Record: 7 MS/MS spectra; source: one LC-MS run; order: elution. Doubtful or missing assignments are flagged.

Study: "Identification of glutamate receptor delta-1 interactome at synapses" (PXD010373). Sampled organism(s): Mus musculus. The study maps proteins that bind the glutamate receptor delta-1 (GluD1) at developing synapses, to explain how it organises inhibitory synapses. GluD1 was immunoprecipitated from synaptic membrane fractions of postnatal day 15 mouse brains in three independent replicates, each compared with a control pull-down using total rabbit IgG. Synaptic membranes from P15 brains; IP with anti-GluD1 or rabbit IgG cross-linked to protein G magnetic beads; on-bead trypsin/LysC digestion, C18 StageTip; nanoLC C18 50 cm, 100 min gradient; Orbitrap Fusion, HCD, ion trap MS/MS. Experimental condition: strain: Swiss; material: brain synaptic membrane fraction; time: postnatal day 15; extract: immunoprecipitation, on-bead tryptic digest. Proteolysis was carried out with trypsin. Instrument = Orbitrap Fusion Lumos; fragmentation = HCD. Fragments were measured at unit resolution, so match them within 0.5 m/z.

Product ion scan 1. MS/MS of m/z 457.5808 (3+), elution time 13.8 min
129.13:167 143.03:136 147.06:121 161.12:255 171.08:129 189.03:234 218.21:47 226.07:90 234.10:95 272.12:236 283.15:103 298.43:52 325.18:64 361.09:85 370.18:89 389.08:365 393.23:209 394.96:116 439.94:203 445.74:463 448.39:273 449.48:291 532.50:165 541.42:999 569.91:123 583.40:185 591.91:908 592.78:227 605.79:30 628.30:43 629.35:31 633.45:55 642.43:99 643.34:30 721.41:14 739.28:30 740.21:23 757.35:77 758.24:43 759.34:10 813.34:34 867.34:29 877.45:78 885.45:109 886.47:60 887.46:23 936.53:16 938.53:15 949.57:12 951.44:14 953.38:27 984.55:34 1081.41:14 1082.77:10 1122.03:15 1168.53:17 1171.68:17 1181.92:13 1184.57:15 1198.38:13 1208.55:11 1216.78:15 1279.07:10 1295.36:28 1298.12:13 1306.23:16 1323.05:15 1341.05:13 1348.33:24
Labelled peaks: y1 +K (147.06); y2 +S (234.10); y5 +KEH (628.30); y6 +E (757.35); y7 +K (885.45); y8 +V (984.55); y9 2+ +P (541.42); y10 2+ +T (591.91); y10 3+ (394.96); y11 2+ +T (642.43); b2 +ST (189.03); y1-H2O (129.13); y6-H2O (739.28); y7-H2O (867.34); y9-H2O 2+ (532.50); y10-H2O 3+ (389.08); y11-H2O 2+ (633.45); b2-H2O (171.08); b3-H2O (272.12); a2 (161.12); y6-H2O 2+ or b4-NH3 (370.18); y6 isotope (758.24); y7 isotope (886.47)
Likeliest peptide: STTPVKEKEHSK
Est. probability: 0.99
PTMs: none; Formula: C58H99N17O21; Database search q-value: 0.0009

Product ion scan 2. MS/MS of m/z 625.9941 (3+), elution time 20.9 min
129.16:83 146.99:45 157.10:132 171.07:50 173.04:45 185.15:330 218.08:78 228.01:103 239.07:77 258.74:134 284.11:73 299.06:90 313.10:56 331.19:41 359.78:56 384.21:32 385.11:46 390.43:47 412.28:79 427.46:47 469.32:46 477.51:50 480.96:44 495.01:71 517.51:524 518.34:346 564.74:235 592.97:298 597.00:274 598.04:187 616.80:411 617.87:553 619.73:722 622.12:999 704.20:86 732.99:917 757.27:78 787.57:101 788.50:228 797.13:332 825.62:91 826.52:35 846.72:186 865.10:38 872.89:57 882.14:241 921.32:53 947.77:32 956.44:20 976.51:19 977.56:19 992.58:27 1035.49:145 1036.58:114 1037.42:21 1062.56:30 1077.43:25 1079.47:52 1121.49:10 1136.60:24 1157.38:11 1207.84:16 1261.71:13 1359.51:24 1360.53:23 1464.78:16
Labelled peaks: y10 (1035.49); y11 +T (1136.60); y14 2+ +AEA (704.20); y15 +G (1464.78); y15 2+ (732.99); y16 2+ +Q (797.13); y17 2+ +V (846.72); y17 3+ (564.74); y18 2+ +A (882.14); b2 +IA (185.15); b3 +V (284.11); b4 +Q (412.28); b5 +G (469.32); y18-H2O 2+ (872.89); b12-NH3 (1079.47); b14-H2O 2+ (616.80); a2 (157.10); y10 isotope (1036.58)
Likeliest peptide: IAVQGAEATPGTPGHARKD
Est. probability: 0.99
PTMs: none; Formula: C79H130N26O27; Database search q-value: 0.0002

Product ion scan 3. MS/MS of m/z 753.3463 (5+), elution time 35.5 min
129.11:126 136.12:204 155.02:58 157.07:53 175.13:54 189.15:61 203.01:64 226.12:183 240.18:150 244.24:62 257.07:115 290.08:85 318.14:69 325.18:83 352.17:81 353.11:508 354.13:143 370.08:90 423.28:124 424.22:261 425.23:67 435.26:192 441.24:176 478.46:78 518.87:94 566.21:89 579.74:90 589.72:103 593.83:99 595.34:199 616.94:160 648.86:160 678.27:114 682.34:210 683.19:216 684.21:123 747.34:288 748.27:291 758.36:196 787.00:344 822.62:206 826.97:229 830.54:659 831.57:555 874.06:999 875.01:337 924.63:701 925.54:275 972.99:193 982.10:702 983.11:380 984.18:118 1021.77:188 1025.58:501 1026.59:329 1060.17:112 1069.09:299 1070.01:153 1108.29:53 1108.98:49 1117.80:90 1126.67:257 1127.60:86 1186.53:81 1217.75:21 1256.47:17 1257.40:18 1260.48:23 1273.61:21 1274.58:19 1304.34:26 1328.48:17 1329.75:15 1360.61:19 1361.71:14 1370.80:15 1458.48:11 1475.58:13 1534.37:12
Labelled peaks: y2 +PK (244.24); y8 2+ (478.46); y13 2+ (787.00); y14 2+ +S (830.54); y15 2+ +S (874.06); y16 2+ +T (924.63); y17 2+ +D (982.10); y18 2+ +S (1025.58); y19 2+ +S (1069.09); y20 2+ +D (1126.67); y31 3+ (1108.29); b2 +QQ (257.07); b3 +L (370.08); b4 +A (441.24); b6 +PG (595.34); b7 +Y (758.36); y2-H2O (226.12); y17-H2O 2+ (972.99); y19-H2O 2+ (1060.17); b2-NH3 (240.18); b3-H2O (352.17); b3-NH3 (353.11); b4-H2O (423.28); b4-NH3 (424.22); b25-H2O 2+ (1273.61); y1-H2O or b2 2+ (129.11); imm(Y) (136.12); b3-NH3 isotope (354.13); b4-NH3 isotope (425.23)
Likeliest peptide: QQLAPGYPKAPGSSEDSSDTSSEDEEDAKRPQMPK
Est. probability: 0.99
PTMs: none; Formula: C155H244N44O63S; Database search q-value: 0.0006

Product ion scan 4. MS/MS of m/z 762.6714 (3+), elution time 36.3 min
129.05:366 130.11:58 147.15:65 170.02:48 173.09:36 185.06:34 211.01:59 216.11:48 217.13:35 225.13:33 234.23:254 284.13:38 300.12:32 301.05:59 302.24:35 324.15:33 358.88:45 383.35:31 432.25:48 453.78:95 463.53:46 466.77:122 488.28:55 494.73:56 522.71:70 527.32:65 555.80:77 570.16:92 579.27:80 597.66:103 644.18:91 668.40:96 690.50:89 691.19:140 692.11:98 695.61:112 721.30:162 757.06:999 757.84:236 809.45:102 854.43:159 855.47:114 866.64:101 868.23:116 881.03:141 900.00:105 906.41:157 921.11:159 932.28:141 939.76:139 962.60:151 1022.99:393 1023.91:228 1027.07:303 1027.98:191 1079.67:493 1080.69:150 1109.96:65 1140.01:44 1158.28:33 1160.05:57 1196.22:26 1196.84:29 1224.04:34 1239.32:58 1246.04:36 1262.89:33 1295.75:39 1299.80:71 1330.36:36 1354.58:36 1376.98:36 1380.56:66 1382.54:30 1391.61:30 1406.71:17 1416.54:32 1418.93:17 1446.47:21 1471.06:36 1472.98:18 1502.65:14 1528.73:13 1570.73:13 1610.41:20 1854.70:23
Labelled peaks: y1 +K (147.15); y2 +S (234.23); y5 +SEE (579.27); y6 2+ +H (358.88); y8 +SE (932.28); y8 2+ (466.77); y12 (1380.56); y12 2+ (691.19); y15 2+ +RFD (900.00); y17 2+ +MD (1022.99); y18 2+ +L (1079.67); b4 (488.28); b5 +R (644.18); b7 +FD (906.41); b7 2+ (453.78); b8 2+ +F (527.32); b9 2+ +G (555.80); b11 +ED (1354.58); b12 2+ +S (721.30); b13 +E (1570.73); b14 2+ +H (854.43); b14 3+ (570.16); b16 2+ +SE (962.60); b17 2+ +E (1027.07); y1-H2O (129.05); y2-H2O (216.11); b2-NH3 (225.13); prec-H2O 3+ (757.06)
Likeliest peptide: KLMDRFDFGEDSEHSEESK
Est. probability: 0.99
PTMs: none; Formula: C96H144N26O37S; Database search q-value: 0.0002

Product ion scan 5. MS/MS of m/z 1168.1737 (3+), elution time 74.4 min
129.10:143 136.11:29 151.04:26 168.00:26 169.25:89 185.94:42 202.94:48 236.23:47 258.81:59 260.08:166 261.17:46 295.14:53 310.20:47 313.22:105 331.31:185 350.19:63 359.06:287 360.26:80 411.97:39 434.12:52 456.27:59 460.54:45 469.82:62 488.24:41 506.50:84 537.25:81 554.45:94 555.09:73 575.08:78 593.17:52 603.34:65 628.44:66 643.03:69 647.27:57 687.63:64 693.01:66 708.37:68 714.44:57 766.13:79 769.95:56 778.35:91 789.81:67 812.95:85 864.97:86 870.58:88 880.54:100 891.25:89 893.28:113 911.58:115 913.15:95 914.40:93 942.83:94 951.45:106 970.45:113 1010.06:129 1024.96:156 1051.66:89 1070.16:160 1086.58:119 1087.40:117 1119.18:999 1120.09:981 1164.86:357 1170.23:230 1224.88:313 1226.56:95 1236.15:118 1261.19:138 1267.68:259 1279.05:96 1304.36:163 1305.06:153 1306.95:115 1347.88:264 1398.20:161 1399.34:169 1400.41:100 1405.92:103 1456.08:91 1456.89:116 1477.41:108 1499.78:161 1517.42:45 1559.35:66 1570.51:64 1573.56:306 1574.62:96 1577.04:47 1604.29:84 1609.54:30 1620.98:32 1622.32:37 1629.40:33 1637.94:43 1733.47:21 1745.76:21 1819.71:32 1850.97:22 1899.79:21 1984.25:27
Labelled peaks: y4 (537.25); y12 2+ (693.01); y14 +DA (1570.51); y20 2+ (1119.18); y22 2+ +IV (1224.88); y24 2+ +SA (1304.36); y25 2+ +S (1347.88); y26 2+ +T (1398.20); y27 2+ +D (1456.08); y30 2+ +VFS (1622.32); b2 +SD (202.94); b3 +G (260.08); b4 +V (359.06); b6 +FS (593.17); b7 +D (708.37); y1-H2O (129.10); b5-H2O (488.24); b31-H2O 2+ (1604.29); b4 isotope (360.26)
Likeliest peptide: SDGVFSDTSSAIVPSTHM(ox)PDANPEFSSGEMQMK
Est. probability: 0.60
Close rivals: SDGVFSDTSSAIVPSTHMPDANPEFSSGEM(ox)QMK (prob. 0.25); SDGVFSDTSSAIVPSTHMPDANPEFSSGEMQM(ox)K (prob. 0.05)
Positional isomers that this scan does not fully resolve.

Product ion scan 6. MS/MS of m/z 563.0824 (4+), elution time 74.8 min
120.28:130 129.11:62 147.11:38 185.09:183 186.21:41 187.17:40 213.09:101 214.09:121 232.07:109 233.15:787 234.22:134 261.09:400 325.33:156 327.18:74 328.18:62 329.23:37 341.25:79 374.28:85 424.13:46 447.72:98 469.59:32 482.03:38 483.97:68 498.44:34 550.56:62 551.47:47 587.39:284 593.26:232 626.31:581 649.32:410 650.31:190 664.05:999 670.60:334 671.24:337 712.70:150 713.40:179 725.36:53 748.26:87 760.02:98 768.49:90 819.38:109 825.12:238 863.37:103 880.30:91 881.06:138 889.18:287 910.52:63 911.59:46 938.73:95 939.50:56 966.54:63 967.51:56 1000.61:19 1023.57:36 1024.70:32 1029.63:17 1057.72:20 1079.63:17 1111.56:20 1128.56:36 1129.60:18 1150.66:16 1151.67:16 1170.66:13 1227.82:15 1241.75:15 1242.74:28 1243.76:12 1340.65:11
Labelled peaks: y1 +K (147.11); y3 +NY (424.13); y3 2+ (213.09); y5 +PK (649.32); y5 2+ (325.33); y6 +V (748.26); y7 +A (819.38); y8 +F (966.54); y8 2+ (483.97); y9 +L (1079.63); y10 +A (1150.66); y13 2+ +QEK (768.49); y14 2+ +L (825.12); y15 2+ +Q (889.18); y15 3+ (593.26); y16 2+ +V (938.73); y16 3+ (626.31); y17 3+ +L (664.05); y18 3+ +F (712.70); b2 +LF (261.09); b3 +L (374.28); b10 (1170.66); y1-H2O (129.11); a2 (233.15); y15-H2O 2+ or y15-NH3 2+ (880.30); imm(F) (120.28); y5 isotope (650.31)
Likeliest peptide: LFLVQLQEKALFAVPKNYK
Est. probability: 0.99
PTMs: none; Formula: C109H173N25O26; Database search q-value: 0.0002

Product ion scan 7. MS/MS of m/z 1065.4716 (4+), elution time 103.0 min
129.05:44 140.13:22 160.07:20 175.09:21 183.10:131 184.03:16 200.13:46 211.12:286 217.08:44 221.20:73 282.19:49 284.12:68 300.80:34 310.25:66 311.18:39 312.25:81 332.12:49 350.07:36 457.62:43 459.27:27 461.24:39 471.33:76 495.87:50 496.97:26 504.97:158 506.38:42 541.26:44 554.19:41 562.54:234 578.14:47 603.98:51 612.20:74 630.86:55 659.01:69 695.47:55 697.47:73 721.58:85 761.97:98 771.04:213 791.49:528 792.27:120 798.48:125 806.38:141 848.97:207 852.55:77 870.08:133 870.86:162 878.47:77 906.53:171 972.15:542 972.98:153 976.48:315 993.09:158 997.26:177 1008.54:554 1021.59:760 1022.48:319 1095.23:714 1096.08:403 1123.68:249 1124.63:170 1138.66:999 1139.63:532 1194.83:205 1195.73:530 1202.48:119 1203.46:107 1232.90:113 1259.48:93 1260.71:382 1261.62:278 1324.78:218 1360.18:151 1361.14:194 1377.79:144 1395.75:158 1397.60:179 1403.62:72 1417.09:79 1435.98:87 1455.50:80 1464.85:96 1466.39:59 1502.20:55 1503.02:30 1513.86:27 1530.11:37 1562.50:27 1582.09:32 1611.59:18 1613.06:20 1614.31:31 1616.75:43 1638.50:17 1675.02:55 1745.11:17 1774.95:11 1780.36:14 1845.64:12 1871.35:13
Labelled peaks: y1 +R (175.09); y3 +QR (459.27); y13 2+ (791.49); y14 2+ +D (848.97); y15 2+ +D (906.53); y16 2+ +M (972.15); y17 2+ +V (1021.59); y19 2+ +SF (1138.66); y20 2+ +L (1194.83); y21 2+ +M (1260.71); y22 2+ +Q (1324.78); y23 2+ +A (1360.18); y24 2+ +A (1395.75); b4 (471.33); b9 (976.48); b11 +PE (1202.48); b12 +G (1259.48); b15 2+ +PIA (771.04); b16 2+ +A (806.38); b17 2+ +Q (870.86); b5-NH3 (541.26); y29 3+ or y18 2+ (1095.23); b11 isotope (1203.46)
Likeliest peptide: DKQVSSESDPEGPIAAQMLSFVMDDPDFESDESDTQRR
Est. probability: 0.98
PTMs: none; Formula: C176H272N48O71S2; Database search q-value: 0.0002